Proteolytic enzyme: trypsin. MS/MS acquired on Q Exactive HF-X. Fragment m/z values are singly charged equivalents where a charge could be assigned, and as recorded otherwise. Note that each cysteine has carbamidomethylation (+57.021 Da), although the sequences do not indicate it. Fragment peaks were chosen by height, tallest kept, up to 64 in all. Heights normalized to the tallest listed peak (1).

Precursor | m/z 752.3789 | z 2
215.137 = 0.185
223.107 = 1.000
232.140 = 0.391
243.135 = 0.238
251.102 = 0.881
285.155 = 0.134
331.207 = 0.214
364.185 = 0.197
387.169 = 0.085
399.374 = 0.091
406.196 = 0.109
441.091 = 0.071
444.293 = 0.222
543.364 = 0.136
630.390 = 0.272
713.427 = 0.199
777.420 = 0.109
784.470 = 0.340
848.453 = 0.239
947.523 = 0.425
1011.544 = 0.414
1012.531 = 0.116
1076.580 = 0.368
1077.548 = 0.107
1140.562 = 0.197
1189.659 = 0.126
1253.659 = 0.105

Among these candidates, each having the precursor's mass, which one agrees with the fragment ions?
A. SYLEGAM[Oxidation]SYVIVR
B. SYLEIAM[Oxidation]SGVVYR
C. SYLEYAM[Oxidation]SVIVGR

C

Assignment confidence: 99%
Peak assignments: a2 223.11, b2 251.10, y9-CH4SO 947.52, y9 1011.54, y2 232.14, y8-CH4SO 784.47, y6 630.39, y8 848.45, internal-LE 243.14, y4 444.29, y3 331.21, y7-CH4SO 713.43, b3 364.19, y10 1140.56, internal-LE-CO 215.14, y5 543.36, y11-CH4SO 1189.66, internal-YLE 406.20, y7 777.42, y11 1253.66